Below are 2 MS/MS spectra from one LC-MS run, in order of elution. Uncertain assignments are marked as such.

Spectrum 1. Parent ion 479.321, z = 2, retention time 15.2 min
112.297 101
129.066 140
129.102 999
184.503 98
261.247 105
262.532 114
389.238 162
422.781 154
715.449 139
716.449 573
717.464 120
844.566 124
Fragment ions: 389.238 [y3 +IEK]; 716.449 [y6 +TLL]; 844.566 [y7 +K]; 422.781 [y7^2]; 129.102 [y1-18]
Top candidate: LKTLLIEK
Confidence in the match: 0.75
Competing matches: none found

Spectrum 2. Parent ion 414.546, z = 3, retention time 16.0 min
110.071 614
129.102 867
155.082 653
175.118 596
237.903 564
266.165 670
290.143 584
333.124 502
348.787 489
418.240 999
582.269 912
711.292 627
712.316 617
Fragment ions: 175.118 [y1 +R]; 290.143 [y2 +D]; 418.240 [y3 +K]; 266.165 [y4^2 +I]; 582.269 [b4]
Top candidate: YRFDEIKDR
Confidence in the match: 0.95
Competing matches: none found
Protein match: Phosphate butyryltransferase (CPZ25_017115, A0A4P9CBH7) | Residues the ladder does not order: Y1-D4

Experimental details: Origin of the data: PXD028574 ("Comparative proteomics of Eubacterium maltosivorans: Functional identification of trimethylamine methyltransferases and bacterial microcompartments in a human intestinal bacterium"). Material from Eubacterium maltosivorans was analysed. Conditions of this sample: material: cells; medium: basal medium with 2.5 g/L peptone and 2.5 g/L yeast extract; treatment: carnitine; dose: 20 mM; time: late exponential phase. The digest was prepared with trypsin. Mass spectrometer Orbitrap Exploris 480, fragmentation HCD.